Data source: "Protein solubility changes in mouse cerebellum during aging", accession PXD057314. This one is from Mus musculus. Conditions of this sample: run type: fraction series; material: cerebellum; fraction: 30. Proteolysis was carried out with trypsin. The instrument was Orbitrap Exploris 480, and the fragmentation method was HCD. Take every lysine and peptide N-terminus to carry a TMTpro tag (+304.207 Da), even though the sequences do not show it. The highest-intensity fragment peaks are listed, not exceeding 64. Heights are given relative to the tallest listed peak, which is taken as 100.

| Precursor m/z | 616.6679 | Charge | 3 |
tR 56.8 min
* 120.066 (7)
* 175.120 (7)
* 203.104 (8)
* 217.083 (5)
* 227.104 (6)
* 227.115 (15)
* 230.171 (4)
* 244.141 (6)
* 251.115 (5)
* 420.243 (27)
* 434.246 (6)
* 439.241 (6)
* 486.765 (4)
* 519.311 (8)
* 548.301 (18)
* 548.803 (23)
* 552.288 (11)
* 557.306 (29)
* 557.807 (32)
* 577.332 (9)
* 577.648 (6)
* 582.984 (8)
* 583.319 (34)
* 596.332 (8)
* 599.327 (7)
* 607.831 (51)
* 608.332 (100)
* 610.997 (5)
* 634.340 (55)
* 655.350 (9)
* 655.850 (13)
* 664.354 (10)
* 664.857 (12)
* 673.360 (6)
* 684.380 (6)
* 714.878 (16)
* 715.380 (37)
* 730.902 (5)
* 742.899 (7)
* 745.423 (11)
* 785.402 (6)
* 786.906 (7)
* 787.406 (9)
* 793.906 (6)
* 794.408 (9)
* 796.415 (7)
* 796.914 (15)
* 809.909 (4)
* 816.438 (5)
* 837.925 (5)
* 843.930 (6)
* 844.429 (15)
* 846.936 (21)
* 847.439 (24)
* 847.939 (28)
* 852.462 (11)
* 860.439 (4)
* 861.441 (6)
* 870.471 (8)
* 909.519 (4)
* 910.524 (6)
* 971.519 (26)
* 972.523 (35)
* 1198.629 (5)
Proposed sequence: DVDSRPEIQRLDT
Certainty: confident
Modifications: only the fixed ones; Molecular formula: C71[13C]7H131N21[15N]2O28; Theoretical neutral mass: 1846.9709 Da; Protein match: CKLF-like MARVEL transmembrane domain-containing protein 4 (Cmtm4, Q8CJ61); Taxon: Mus musculus; Measured neutral mass: 1846.982 Da
Ion assignments:
634.340: b3
607.831: y10(2+)
420.243: b1
971.519: y8
714.878: y12(2+)
745.423: y6
552.288: b7(2+)
519.311: b2
120.066: y1
439.241: b5(2+)
217.083: y2-18
610.997: prec-17(3+)
860.439: b5-17